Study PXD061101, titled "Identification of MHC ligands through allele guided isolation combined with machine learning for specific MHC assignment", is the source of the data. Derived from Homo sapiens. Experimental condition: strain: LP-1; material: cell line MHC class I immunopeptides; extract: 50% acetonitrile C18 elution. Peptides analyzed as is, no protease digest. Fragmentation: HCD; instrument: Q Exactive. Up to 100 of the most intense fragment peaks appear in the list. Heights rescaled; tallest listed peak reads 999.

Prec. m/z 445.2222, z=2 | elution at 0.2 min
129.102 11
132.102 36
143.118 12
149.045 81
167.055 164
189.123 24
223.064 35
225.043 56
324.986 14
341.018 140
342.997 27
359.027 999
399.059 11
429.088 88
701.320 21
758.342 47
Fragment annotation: {"y1": 132.102, "y2": 189.123, "b7": 701.320, "b8": 758.342}
Top candidate: SPRSESGGL
Match probability: 0.80
Alternatives: something unlisted (prob. 0.20)